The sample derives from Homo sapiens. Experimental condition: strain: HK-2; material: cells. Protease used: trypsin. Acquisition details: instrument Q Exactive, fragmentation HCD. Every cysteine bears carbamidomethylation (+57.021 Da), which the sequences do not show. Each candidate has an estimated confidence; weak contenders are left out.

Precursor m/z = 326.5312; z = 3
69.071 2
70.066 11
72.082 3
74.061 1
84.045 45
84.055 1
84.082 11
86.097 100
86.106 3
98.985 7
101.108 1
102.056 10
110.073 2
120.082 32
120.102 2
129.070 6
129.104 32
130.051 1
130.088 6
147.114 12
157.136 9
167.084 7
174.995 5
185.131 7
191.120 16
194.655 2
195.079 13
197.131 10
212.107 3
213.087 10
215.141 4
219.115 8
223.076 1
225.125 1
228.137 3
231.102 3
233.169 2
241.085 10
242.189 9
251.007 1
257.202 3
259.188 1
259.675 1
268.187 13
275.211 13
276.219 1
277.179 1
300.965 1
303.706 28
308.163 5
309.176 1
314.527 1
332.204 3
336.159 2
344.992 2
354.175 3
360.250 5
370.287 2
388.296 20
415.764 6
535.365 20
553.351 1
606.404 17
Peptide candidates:
1. EEIAFLKK | 99%
Mass error: +12.7 ppm
Explained intensity: 78%
Backbone bonds with an ion: 6 of 7
Specificity: one end was not made by the enzyme
Fragment assignments:
- 147.114: y1
- 74.061: y1++
- 275.211: y2
- 388.296: y3
- 194.655: y3++
- 535.365: y4
- 268.187: y4++
- 606.404: y5
- 303.706: y5++
- 360.250: y6++
- 129.104: y1-H2O
- 130.088: y1-NH3
- 257.202: y2-H2O
- 370.287: y3-H2O
- 259.675: y4-NH3++
- 415.764: y7-H2O++
- 241.085: b2-H2O
- 102.056: a1
- 231.102: a2
- 157.136: int IA-CO
- 185.131: int IA
- 191.120: int AF-CO
- 219.115: int AF
- 242.189: int LK
- 84.045: immonium E-H2O
- 84.082: immonium K-NH3
- 86.097: immonium L/I
- 101.108: immonium K
- 120.082: immonium F